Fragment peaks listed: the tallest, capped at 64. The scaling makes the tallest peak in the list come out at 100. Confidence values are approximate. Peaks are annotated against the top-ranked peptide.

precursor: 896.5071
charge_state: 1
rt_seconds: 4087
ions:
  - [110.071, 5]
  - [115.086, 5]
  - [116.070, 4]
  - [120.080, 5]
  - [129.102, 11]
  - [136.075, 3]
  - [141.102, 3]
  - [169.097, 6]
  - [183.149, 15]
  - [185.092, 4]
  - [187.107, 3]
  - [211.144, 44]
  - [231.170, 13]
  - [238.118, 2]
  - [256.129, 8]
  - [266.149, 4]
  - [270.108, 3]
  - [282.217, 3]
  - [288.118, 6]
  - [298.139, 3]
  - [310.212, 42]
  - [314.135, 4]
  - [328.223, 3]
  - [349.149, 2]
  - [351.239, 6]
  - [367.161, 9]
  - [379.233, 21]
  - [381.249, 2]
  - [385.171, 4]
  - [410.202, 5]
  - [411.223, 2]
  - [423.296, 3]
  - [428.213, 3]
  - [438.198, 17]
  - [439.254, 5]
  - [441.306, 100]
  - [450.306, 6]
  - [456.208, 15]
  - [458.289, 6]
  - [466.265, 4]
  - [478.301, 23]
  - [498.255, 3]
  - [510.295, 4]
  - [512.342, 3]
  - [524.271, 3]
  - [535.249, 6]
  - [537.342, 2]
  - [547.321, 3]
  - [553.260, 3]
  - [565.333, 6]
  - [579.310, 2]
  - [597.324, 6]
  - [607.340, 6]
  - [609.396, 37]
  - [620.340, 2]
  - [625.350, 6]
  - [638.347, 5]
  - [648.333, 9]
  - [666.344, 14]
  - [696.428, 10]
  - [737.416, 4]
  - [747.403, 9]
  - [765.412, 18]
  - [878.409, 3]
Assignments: 141.102 is int. PA-CO, 169.097 is int. PA, 183.149 is int. PL-CO, 185.092 is int. SP, 211.144 is int. PL, 231.170 is y2, 238.118 is int. ASP-H2O, 256.129 is int. ASP, 266.149 is int. PAP, 288.118 is b3, 310.212 is int. PLV, 367.161 is b4-H2O, 379.233 is int. PAPL, 381.249 is int. APLV, 385.171 is b4, 423.296 is y4-H2O, 428.213 is a5, 438.198 is b5-H2O, 441.306 is y4, 456.208 is b5, 478.301 is int. PAPLV, 512.342 is y5, 535.249 is b6-H2O, 553.260 is b6, 609.396 is y6, 638.347 is a7, 648.333 is b7-H2O, 666.344 is b7, 696.428 is y7, 737.416 is a8, 747.403 is b8-H2O, 765.412 is b8
Interpretation: EASPAPLVL, probability 0.99
Modifications: none; Molecular formula: C41H69N9O13; Theoretical neutral mass: 895.5015 Da; Precursor mass error: -1.9 ppm; Matched intensity: 77%; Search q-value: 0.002; Protein: Leucine-rich repeat and fibronectin type-III domain-containing protein 4 (LRFN4, Q6PJG9); Protein positions: 221-229; Species: Homo sapiens; Order not fixed by the main ion series: E1-A2

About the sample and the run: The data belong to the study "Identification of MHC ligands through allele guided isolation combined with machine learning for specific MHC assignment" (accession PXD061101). Sample organism: Homo sapiens. Sample details: strain: LP-1; material: cell line MHC class I immunopeptides; extract: 50% acetonitrile C18 elution. The peptides were measured without protease digestion. Fragment spectra were generated by HCD and measured on Q Exactive.